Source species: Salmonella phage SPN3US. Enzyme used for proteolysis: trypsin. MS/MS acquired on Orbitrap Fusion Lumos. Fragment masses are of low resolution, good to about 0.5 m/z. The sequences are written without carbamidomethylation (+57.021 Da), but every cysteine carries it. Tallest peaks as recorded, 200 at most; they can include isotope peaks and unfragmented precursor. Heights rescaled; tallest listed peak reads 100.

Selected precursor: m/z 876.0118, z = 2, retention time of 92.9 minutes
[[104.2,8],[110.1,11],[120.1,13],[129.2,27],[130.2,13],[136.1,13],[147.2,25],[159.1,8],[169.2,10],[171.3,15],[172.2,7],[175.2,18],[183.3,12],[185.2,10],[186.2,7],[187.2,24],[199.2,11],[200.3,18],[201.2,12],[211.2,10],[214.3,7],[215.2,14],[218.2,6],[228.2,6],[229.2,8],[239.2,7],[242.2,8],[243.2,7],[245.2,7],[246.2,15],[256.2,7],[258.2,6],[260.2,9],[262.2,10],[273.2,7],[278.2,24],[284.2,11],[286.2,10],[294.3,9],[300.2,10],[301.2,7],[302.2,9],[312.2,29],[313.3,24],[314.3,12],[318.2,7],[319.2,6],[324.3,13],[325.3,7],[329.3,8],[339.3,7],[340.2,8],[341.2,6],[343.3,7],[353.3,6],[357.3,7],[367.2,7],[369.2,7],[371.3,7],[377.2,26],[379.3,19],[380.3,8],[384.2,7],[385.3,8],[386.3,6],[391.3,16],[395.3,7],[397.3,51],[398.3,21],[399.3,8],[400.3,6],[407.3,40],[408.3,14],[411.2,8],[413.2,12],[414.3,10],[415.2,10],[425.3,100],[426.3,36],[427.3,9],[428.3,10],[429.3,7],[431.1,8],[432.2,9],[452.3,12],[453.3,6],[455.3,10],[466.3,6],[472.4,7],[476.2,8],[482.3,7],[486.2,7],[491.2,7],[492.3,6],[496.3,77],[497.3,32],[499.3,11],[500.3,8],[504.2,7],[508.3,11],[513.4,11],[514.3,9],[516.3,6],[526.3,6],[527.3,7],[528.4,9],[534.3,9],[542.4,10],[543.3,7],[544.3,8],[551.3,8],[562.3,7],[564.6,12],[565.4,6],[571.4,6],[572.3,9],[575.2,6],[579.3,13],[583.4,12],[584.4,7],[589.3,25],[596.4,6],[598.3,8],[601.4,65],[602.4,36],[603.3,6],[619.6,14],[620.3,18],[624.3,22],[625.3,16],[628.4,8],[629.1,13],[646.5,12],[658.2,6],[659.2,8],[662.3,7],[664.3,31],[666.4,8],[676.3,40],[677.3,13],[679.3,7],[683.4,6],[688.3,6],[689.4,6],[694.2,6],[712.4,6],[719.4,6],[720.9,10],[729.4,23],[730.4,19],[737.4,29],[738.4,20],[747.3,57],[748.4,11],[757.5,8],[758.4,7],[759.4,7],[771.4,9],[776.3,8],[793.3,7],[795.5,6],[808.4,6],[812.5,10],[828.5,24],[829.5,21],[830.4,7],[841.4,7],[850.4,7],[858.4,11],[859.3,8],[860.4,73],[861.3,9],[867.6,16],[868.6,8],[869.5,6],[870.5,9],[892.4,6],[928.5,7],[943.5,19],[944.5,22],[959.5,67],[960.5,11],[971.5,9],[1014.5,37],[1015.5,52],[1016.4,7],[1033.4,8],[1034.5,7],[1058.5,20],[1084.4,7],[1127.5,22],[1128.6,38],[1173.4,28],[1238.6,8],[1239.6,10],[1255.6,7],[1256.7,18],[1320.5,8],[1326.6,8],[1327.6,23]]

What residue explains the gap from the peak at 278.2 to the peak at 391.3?
The distance between the peaks is 113.1, which fits the residue mass of leucine or isoleucine (L/I), 113.1.

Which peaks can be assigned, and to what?
mz,ion
147.2,y1
278.2,y2
391.3,y3
601.4,y5
729.4,y6
828.5,y7
943.5,y8
1014.5,y9
564.6,y10++
664.3,y12++
211.2,b2
312.2,b3
425.3,b4
496.3,b5
624.3,b6
737.4,b7
808.4,b8
260.2,y2-H2O
583.4,y5-H2O
294.3,b3-H2O
407.3,b4-H2O
719.4,b7-H2O
284.2,a3
397.3,a4
596.4,a6
104.2,M immonium
426.3,b4 M+1
497.3,b5 M+1

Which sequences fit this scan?
[-17.0265]-QVTIAQLADVKPLLMK [very high]

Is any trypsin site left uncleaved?
None were missed.

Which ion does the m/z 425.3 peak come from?
The signal at m/z 425.3 is annotated b4: the first 4 residues (QVTI), charge 1+.